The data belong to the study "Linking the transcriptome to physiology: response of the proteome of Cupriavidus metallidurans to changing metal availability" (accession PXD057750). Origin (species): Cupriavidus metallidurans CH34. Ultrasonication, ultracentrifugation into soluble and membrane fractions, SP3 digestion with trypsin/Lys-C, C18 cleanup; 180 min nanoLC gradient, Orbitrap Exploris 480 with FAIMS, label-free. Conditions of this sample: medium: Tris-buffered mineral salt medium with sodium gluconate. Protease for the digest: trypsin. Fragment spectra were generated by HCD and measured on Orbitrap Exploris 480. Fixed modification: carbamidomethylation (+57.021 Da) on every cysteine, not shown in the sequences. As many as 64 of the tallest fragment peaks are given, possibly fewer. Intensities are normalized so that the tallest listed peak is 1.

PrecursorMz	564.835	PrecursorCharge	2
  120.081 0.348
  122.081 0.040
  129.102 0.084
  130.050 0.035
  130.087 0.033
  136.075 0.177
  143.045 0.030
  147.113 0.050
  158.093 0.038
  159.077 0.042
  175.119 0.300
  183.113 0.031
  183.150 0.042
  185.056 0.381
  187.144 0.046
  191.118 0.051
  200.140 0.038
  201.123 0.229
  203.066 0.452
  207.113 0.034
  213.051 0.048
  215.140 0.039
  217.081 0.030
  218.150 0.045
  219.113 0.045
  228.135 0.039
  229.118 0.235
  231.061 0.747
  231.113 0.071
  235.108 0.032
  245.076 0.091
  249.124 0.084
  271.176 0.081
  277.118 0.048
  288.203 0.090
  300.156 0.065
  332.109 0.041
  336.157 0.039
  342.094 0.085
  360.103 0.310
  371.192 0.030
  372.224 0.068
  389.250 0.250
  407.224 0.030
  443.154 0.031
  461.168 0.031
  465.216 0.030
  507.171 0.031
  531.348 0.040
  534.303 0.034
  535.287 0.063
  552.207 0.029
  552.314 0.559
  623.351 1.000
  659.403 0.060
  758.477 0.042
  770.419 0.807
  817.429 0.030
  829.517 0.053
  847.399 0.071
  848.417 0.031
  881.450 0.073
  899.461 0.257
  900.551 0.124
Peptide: VEAAVQSLIAK - 0.90
Mods: none | Molecular formula: C50H89N13O16 | Calculated mass: 1127.6550 Da | Explained intensity: 13% | Cleavages seen: 7 of 10 | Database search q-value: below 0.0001 | Organism: Cupriavidus metallidurans
Peaks accounted for:
m/z 129.10: y1-H2O
m/z 130.09: y1-NH3
m/z 147.11: y1
m/z 200.14: y2-H2O
m/z 201.12: a2
m/z 218.15: y2
m/z 229.12: b2
m/z 300.16: b3
m/z 371.19: b4
m/z 531.35: y5
m/z 659.40: y6
m/z 758.48: y7
m/z 829.52: y8
m/z 900.55: y9
Likely interfering peptide: DDEFAYTIR [z=2] - y1 175.12, b2 231.06, y2 288.20, b3 360.10, y3 389.25, b4 507.17, y4 552.31, y5 623.35, y6 770.42, y7 899.46